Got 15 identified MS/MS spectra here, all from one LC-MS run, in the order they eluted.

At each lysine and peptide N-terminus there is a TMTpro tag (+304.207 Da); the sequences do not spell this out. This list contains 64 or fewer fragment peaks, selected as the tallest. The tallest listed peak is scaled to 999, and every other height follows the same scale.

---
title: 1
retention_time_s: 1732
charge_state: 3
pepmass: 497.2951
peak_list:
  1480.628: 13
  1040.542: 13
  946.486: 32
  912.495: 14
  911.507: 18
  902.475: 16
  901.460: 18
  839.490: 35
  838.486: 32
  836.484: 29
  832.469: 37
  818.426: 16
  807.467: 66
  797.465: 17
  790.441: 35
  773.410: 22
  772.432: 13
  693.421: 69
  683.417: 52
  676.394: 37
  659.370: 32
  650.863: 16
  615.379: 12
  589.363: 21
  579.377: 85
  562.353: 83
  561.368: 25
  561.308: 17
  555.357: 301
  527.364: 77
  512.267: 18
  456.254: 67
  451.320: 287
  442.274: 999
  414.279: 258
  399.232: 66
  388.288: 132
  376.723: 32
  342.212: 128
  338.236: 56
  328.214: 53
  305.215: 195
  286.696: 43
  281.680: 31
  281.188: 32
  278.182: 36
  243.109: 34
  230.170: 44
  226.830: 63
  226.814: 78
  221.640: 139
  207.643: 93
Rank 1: HIQNNQK (secure, 99%)
Modified residues: only the fixed ones | Formula: C52[13C]14H110N16[15N]4O18 | From protein: Aminotransferase class V domain-containing protein (Bd3055, Q6MIU3) | Organism: Bdellovibrio bacteriovorus
Annotation:
- 221.640: b1^2
- 243.109: internal QN
- 278.182: b2^2
- 281.680: y2-NH3^2
- 305.215: cleaved tag
- 342.212: b3^2
- 399.232: b4^2
- 414.279: a1
- 442.274: b1
- 451.320: y1
- 456.254: b5^2
- 527.364: a2
- 555.357: b2
- 561.368: y2-H2O
- 562.353: y2-NH3
- 579.377: y2
- 676.394: y3-NH3
- 683.417: b3
- 693.421: y3
- 790.441: y4-NH3
- 797.465: b4
- 807.467: y4
- 911.507: b5

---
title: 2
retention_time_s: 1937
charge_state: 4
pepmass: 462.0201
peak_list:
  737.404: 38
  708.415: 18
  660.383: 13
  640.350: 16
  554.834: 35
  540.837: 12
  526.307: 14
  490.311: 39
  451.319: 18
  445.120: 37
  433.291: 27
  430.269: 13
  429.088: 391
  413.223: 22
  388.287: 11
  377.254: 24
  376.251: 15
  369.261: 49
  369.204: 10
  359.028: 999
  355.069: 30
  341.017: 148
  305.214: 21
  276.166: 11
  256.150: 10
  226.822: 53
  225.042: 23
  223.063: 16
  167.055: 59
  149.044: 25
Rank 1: KQNEPNIHTR (probable, 90%)
Modified residues: only the fixed ones | Formula: C67[13C]14H135N21[15N]4O23 | From protein: PA14 domain-containing protein (Bd3184, Q6MIH4) | Organism: Bdellovibrio bacteriovorus
Annotation:
- 276.166: y2
- 305.214: cleaved tag
- 369.204: y6^2
- 369.261: b1^2
- 413.223: y3
- 433.291: b2^2
- 490.311: b3^2
- 526.307: y4
- 554.834: b4^2
- 640.350: y5
- 660.383: b6^2
- 708.415: b7-NH3^2
- 737.404: y6

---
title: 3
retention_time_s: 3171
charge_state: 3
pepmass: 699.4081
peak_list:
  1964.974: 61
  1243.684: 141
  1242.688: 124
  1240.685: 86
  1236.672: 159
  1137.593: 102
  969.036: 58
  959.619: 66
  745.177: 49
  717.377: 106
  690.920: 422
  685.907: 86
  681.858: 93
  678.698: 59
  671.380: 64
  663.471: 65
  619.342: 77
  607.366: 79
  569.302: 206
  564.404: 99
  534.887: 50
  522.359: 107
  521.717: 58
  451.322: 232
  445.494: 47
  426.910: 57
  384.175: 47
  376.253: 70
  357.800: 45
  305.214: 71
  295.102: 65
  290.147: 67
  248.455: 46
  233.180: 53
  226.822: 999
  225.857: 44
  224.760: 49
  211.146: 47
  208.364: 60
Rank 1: RAQYAQDPQAVLK (probable, 90%)
Modified residues: only the fixed ones | Formula: C81[13C]14H156N22[15N]4O26 | From protein: Tryptophan--tRNA ligase (trpS, Q6MQG1) | Organism: Bdellovibrio bacteriovorus
Annotation:
- 305.214: cleaved tag
- 451.322: y1
- 564.404: y2
- 569.302: b7^2
- 663.471: y3
- 681.858: b9^2
- 717.377: b10^2
- 959.619: y6
- 1137.593: b7

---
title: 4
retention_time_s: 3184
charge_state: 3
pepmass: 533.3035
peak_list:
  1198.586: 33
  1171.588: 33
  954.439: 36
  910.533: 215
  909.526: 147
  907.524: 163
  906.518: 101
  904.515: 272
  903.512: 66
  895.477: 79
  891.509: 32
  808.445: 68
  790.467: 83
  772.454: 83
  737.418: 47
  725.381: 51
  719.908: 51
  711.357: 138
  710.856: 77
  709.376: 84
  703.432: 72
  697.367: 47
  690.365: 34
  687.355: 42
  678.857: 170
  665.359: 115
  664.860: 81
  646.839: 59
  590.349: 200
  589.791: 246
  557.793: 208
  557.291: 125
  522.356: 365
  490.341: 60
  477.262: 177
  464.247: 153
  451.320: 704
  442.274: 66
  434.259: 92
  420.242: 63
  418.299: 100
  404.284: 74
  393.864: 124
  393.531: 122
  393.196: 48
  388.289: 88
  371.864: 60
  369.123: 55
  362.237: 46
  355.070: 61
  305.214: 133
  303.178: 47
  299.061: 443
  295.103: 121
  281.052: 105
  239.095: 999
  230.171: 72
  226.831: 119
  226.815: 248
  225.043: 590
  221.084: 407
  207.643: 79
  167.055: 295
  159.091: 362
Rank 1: GDLLSVQAHTPR (probable, 90%)
Modified residues: only the fixed ones | Formula: C63[13C]7H117N19[15N]2O21 | From protein: tRNA (guanine-N(1)-)-methyltransferase (trmD, Q6ML97) | Organism: Bdellovibrio bacteriovorus
Annotation:
- 305.214: cleaved tag
- 362.237: b1
- 477.262: b2
- 590.349: b3
- 703.432: b4
- 709.376: y6
- 772.454: b5-H2O
- 790.467: b5
- 808.445: y7
- 895.477: y8

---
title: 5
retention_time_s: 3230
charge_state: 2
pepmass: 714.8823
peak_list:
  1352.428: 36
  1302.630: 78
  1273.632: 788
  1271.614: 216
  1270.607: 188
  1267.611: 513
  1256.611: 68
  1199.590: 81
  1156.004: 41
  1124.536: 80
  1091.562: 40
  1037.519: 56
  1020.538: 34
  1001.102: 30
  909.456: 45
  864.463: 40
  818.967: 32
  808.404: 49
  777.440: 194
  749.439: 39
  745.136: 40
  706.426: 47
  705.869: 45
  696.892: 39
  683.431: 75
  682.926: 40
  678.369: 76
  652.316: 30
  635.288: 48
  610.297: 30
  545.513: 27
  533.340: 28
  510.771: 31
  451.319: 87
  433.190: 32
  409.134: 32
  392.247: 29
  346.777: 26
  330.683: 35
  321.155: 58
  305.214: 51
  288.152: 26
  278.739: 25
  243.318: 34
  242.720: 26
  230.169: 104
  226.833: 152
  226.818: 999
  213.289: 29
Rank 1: SQTGVWGAYR (probable, 90%)
Modified residues: only the fixed ones | Formula: C58[13C]7H98N16[15N]2O18 | From protein: 5-formyltetrahydrofolate cyclo-ligase (Bd1186, Q6MNQ4) | Organism: Bdellovibrio bacteriovorus
Annotation:
- 305.214: cleaved tag
- 321.155: y2-NH3
- 392.247: b1
- 635.288: y5-NH3
- 652.316: y5
- 678.369: b4
- 705.869: prec-H2O^2
- 749.439: a5
- 777.440: b5
- 808.404: y7
- 909.456: y8
- 1020.538: b7
- 1037.519: y9
- 1091.562: b8

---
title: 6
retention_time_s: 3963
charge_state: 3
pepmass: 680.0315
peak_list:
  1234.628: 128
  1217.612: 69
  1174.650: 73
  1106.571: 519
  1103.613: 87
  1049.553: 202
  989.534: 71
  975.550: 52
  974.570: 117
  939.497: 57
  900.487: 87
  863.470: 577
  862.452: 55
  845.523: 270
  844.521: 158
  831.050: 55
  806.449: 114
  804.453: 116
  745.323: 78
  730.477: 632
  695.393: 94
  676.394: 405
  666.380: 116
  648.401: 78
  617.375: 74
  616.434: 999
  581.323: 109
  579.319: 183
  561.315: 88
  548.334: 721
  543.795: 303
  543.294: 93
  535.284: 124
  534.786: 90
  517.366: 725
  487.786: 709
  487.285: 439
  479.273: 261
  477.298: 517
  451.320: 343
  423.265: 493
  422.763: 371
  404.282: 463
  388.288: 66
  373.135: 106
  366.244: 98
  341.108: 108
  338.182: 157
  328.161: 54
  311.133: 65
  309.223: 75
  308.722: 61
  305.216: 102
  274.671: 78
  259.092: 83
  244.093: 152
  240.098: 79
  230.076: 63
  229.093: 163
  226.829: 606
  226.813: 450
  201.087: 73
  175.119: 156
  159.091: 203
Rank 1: TAAQQQGWGNIQIYR (secure, 99%)
Modified residues: only the fixed ones | Formula: C84[13C]7H141N25[15N]2O26 | From protein: Putative sigma factor regulation protein (Bd3013, Q6MIY1) | Organism: Bdellovibrio bacteriovorus
Annotation:
- 159.091: immonium W
- 175.119: y1
- 305.216: cleaved tag
- 328.161: internal AQQ
- 338.182: y2
- 477.298: b2
- 548.334: b3
- 561.315: y4-H2O
- 579.319: y4
- 648.401: a4
- 676.394: b4
- 804.453: b5
- 806.449: y6
- 863.470: y7
- 989.534: b7
- 1049.553: y8
- 1106.571: y9
- 1217.612: y10-NH3
- 1234.628: y10

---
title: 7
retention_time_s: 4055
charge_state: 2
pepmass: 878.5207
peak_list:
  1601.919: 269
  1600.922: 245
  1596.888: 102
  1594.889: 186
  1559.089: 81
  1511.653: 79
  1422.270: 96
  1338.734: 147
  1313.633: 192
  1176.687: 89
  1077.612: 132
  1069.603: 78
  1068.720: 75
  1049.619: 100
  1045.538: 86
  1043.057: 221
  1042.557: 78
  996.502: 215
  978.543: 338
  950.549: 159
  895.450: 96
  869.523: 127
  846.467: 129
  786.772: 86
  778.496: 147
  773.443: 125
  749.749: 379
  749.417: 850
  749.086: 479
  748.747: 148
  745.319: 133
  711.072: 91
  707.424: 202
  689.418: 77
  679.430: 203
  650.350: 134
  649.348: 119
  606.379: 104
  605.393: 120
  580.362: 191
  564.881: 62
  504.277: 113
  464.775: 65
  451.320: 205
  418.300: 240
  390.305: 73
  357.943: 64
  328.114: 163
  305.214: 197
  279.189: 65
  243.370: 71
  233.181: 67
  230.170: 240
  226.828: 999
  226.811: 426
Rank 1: LSTTVGDVVEK (secure, 99%)
Modified residues: only the fixed ones | Formula: C65[13C]14H136N14[15N]4O25 | From protein: Putative mechano-sensitive ion channel (Bd0157, Q6MRD1) | Organism: Bdellovibrio bacteriovorus
Annotation:
- 305.214: cleaved tag
- 390.305: a1
- 418.300: b1
- 451.320: y1
- 580.362: y2
- 606.379: b3
- 679.430: y3
- 689.418: b4-H2O
- 707.424: b4
- 778.496: y4
- 869.523: prec-H2O^2
- 950.549: y6
- 978.543: b7
- 1049.619: y7
- 1077.612: b8
- 1176.687: b9
- 1338.734: y10

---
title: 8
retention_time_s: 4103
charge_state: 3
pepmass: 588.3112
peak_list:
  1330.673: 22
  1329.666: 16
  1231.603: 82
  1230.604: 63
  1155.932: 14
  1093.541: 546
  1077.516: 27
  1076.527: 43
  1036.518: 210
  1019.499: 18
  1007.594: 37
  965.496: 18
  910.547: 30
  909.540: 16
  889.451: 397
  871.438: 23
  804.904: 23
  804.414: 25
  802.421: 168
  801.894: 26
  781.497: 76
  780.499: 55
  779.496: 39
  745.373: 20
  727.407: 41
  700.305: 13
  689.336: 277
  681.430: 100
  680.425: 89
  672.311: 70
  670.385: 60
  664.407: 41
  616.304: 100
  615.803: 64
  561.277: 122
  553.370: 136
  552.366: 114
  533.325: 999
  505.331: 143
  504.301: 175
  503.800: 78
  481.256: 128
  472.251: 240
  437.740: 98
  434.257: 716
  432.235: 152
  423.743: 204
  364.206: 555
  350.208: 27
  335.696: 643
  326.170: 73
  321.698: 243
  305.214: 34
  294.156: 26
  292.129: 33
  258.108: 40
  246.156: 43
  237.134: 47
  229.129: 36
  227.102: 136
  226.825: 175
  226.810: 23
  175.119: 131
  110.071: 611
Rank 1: EVHGFSIQEWAR (secure, 99%)
Modified residues: only the fixed ones | Formula: C74[13C]7H120N20[15N]2O22 | From protein: Uncharacterized protein (Bd3304, Q6MI66) | Organism: Bdellovibrio bacteriovorus
Annotation:
- 110.071: immonium H
- 175.119: y1
- 229.129: y2-NH3
- 237.134: internal VH
- 246.156: y2
- 258.108: internal QE
- 292.129: internal GFS
- 294.156: internal VHG
- 305.214: cleaved tag
- 335.696: b3^2
- 364.206: b4^2
- 432.235: y3
- 434.257: b1
- 437.740: b5^2
- 472.251: b6-H2O^2
- 481.256: b6^2
- 505.331: a2
- 533.325: b2
- 561.277: y4
- 615.803: y10^2
- 670.385: b3
- 672.311: y5-NH3
- 689.336: y5
- 727.407: b4
- 802.421: y6
- 871.438: y7-H2O
- 889.451: y7
- 1019.499: y8-NH3
- 1036.518: y8
- 1093.541: y9
- 1230.604: y10
- 1231.603: y10 13C
- 1329.666: y11
- 1330.673: y11 13C

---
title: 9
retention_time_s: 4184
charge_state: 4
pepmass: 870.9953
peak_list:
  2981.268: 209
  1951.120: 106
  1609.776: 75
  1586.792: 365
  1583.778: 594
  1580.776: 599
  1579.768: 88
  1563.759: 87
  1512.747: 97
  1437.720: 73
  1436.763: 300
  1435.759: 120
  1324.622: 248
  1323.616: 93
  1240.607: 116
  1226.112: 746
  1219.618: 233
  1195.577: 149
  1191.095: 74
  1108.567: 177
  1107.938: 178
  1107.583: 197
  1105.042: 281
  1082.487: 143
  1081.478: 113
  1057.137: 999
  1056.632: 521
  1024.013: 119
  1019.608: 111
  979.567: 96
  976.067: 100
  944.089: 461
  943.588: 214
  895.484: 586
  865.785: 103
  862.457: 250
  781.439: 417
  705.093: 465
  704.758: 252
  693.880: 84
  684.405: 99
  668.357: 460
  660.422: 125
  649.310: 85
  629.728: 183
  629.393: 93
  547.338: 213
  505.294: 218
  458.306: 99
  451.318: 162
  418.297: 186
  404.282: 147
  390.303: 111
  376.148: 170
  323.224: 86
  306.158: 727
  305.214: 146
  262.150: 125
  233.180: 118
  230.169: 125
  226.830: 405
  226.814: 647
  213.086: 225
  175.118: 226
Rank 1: AEYINPDYVPEPEKMNVKK (probable, 90%)
Modified residues: only the fixed ones | Formula: C134[13C]28H258N28[15N]8O44S | From protein: Citrate synthase (cit, Q6MK98) | Organism: Bdellovibrio bacteriovorus
Annotation:
- 305.214: cleaved tag
- 376.148: internal PDY
- 451.318: y1
- 505.294: b2
- 629.393: y8^3
- 629.728: y8^3 13C
- 668.357: b3
- 704.758: y10^3
- 705.093: y10^3 13C
- 781.439: b4
- 895.484: b5
- 943.588: y8^2
- 944.089: y8^2 13C
- 1056.632: y10^2
- 1057.137: y10^2 13C

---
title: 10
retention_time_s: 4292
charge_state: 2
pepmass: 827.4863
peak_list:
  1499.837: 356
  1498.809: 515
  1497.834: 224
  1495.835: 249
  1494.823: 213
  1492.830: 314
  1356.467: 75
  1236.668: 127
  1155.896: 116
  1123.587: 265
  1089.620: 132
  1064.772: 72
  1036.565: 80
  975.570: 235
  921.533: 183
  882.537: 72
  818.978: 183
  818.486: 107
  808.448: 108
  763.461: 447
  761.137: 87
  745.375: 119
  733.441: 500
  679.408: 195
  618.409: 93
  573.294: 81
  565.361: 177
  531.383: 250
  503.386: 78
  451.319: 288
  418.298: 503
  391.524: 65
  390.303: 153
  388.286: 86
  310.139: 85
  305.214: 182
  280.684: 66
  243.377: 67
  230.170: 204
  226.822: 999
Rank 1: LISDLENNK (secure, 99%)
Modified residues: only the fixed ones | Formula: C60[13C]14H126N14[15N]4O23 | From protein: Uncharacterized protein (Bd2212, Q6ML11) | Organism: Bdellovibrio bacteriovorus
Annotation:
- 305.214: cleaved tag
- 390.303: a1
- 418.298: b1
- 451.319: y1
- 503.386: a2
- 531.383: b2
- 565.361: y2
- 618.409: b3
- 679.408: y3
- 733.441: b4
- 808.448: y4
- 818.486: prec-H2O^2
- 818.978: prec-NH3^2
- 921.533: y5
- 975.570: b6
- 1036.565: y6
- 1089.620: b7
- 1123.587: y7
- 1236.668: y8

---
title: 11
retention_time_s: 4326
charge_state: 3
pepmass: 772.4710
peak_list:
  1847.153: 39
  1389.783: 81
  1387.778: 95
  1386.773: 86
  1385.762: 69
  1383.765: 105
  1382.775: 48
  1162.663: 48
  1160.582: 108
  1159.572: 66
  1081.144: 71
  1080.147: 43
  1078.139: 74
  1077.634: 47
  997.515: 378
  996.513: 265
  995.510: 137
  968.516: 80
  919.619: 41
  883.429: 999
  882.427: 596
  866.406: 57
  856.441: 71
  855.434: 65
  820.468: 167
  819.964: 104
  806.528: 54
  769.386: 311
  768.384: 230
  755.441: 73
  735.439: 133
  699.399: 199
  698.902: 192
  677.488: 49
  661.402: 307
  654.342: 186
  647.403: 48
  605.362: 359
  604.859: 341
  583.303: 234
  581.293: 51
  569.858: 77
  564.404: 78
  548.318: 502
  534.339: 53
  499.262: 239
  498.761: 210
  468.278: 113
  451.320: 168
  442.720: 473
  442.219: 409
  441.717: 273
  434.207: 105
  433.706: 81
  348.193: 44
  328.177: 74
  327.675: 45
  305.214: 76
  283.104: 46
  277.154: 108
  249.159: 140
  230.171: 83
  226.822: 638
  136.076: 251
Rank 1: KATSAAEEIEILK (probable, 90%)
Modified residues: only the fixed ones | Formula: C85[13C]21H182N18[15N]6O31 | From protein: Ribonuclease H (rnhA, Q6MIM3) | Organism: Bdellovibrio bacteriovorus
Annotation:
- 305.214: cleaved tag
- 451.320: y1
- 534.339: b5^2
- 564.404: y2
- 569.858: b6^2
- 677.488: y3
- 698.902: b8^2
- 699.399: b8^2 13C
- 755.441: b9^2
- 806.528: y4
- 819.964: b10^2
- 820.468: b10^2 13C
- 919.619: y5
- 1389.783: y10-NH3

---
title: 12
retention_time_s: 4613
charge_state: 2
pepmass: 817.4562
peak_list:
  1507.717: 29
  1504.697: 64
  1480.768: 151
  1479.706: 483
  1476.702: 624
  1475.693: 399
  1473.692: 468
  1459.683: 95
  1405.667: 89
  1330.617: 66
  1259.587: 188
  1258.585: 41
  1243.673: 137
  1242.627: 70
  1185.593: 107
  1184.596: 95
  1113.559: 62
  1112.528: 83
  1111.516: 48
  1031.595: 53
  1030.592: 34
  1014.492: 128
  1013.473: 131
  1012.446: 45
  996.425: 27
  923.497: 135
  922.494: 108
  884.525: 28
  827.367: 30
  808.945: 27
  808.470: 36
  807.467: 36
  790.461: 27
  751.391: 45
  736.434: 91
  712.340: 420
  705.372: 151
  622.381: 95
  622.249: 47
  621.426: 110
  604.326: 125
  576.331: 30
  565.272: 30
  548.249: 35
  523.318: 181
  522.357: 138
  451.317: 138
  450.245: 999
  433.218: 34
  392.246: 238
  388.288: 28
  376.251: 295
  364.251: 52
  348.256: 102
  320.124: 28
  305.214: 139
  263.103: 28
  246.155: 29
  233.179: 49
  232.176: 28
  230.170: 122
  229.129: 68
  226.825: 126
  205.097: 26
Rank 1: SPDFFDVAK (probable, 90%)
Modified residues: only the fixed ones | Formula: C64[13C]14H118N12[15N]4O21
Annotation:
- 305.214: cleaved tag
- 364.251: a1
- 392.246: b1
- 451.317: y1
- 522.357: y2
- 576.331: a3
- 604.326: b3
- 621.426: y3
- 751.391: b4
- 808.945: prec-NH3^2
- 1013.473: b6
- 1030.592: y6

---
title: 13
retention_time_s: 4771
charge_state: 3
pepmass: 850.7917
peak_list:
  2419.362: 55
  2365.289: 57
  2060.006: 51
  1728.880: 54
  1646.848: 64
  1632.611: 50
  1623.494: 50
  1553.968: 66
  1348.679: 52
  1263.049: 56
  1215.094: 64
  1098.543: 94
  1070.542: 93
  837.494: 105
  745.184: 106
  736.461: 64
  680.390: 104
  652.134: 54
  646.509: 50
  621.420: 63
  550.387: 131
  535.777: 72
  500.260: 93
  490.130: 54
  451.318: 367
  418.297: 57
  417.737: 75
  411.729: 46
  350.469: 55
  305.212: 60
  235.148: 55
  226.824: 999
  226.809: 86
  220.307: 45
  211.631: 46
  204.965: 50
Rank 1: IDFATM(+15.99)AVNTETVTDAVK (probable, 90%)
Modified residues: oxidation on M6 | Formula: C99[13C]14H186N22[15N]4O37S | From protein: Protein translocase subunit SecA (secA, Q6MR29) | Organism: Bdellovibrio bacteriovorus
Annotation:
- 305.212: cleaved tag
- 418.297: b1
- 451.318: y1
- 550.387: y2
- 621.420: y3
- 680.390: b3
- 837.494: y5
- 1070.542: b7

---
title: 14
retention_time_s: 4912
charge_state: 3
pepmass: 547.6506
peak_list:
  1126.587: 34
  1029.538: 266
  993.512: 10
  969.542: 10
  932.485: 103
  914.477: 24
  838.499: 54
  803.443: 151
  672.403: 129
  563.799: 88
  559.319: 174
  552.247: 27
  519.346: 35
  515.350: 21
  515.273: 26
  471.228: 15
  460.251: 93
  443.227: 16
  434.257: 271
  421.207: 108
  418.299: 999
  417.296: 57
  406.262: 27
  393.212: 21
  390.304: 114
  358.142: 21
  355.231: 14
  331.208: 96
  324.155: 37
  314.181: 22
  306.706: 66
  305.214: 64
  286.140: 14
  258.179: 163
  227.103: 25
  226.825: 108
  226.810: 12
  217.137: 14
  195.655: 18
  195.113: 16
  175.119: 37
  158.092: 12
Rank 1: IPPPEMLVEGVR (secure, 99%)
Modified residues: only the fixed ones | Formula: C68[13C]7H126N16[15N]2O20S | From protein: DoxD-like family protein (doxD, Q6MPS7) | Organism: Bdellovibrio bacteriovorus
Annotation:
- 158.092: y1-NH3
- 175.119: y1
- 195.113: internal PP
- 227.103: internal PE
- 286.140: internal VEG
- 305.214: cleaved tag
- 314.181: y3-NH3
- 324.155: internal PPE
- 331.208: y3
- 358.142: internal PEM
- 390.304: a1
- 418.299: b1
- 421.207: internal PPPE
- 443.227: y4-NH3
- 460.251: y4
- 471.228: internal PEML
- 515.273: y9^2
- 515.350: b2
- 552.247: internal PPPEM
- 559.319: y5
- 563.799: y10^2
- 672.403: y6
- 803.443: y7
- 838.499: b5
- 914.477: y8-H2O
- 932.485: y8
- 969.542: b6
- 1029.538: y9
- 1126.587: y10

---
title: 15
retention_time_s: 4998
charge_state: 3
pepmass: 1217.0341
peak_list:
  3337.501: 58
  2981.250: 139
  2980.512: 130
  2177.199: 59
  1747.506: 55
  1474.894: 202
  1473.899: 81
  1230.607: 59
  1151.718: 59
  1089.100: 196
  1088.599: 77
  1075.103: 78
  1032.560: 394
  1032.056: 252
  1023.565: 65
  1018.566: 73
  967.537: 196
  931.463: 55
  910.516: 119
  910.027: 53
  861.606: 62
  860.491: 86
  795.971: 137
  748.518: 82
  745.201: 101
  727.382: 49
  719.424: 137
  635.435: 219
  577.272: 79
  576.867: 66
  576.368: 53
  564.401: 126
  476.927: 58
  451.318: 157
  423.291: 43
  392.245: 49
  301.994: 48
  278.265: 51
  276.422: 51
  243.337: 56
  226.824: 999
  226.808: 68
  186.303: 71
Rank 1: SLVDKPENVEVDEIPGQQTTLLALK (secure, 99%)
Modified residues: only the fixed ones | Formula: C144[13C]21H277N33[15N]6O51 | From protein: RNA-binding protein KhpA (khpA, Q6ML95) | Organism: Bdellovibrio bacteriovorus
Annotation:
- 392.245: b1
- 451.318: y1
- 564.401: y2
- 576.368: b5^2
- 576.867: b5^2 13C
- 635.435: y3
- 719.424: b4
- 748.518: y4
- 795.971: b9^2
- 860.491: b10^2
- 861.606: y5
- 910.027: b11^2
- 967.537: b12^2
- 1032.056: b13^2
- 1032.560: b13^2 13C
- 1088.599: b14^2
- 1089.100: b14^2 13C
- 1151.718: b5
- 1473.899: y11

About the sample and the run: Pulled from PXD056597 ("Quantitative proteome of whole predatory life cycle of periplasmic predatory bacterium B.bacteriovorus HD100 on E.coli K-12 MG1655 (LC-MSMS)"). Sampled organism(s): Bdellovibrio bacteriovorus HD100. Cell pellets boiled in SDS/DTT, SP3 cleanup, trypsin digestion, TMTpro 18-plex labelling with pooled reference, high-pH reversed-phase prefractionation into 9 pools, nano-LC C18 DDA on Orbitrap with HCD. Recorded for this sample: strain: HD100 and K-12 MG1655; material: cell pellet; genotype: wild type; medium: Ca/HEPES buffer. Proteins were cut into peptides with trypsin. What were the spectra measured on? Orbitrap Fusion Lumos.